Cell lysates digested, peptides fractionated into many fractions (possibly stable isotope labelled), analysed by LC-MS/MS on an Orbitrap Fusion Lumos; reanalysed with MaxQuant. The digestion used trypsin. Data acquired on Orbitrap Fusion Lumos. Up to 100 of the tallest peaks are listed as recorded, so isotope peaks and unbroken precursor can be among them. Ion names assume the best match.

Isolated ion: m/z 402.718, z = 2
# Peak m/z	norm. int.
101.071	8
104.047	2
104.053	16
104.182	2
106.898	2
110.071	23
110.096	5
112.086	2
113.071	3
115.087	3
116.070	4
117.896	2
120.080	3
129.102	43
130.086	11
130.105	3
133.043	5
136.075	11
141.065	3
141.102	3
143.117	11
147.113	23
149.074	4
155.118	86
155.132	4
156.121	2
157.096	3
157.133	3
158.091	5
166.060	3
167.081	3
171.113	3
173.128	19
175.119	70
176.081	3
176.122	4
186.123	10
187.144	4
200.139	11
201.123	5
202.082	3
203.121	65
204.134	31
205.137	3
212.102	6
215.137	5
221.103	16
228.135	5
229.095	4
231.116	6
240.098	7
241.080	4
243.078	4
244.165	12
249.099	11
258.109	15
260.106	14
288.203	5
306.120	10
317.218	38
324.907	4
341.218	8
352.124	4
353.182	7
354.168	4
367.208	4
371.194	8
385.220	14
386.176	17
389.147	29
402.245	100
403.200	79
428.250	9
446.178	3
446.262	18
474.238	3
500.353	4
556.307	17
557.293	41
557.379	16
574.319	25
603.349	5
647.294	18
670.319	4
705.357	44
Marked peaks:
y1 +K 147.11
y2 +G 204.13
y3 +L 317.22
y4 +E 446.26
y5 +Q 574.32
y6 +M 705.36
y6++ 353.18
b2 +VM 231.12
y1-H2O 129.10
y1-NH3 130.09
y2-H2O 186.12
y4-H2O 428.25
y5-H2O 556.31
y5-NH3 557.29
a2 203.12
internal QEL 371.19
internal MQE 389.15
Q immonium 101.07
M immonium 104.05
y1-H2O isotope 130.11
y2 isotope 205.14
Top hit: VMQELGK (prob. 99%)
Formula: C34H61N9O11S; Calculated monoisotopic mass: 803.4211 Da; Observed mass: 803.421 Da; Order taken from the database: none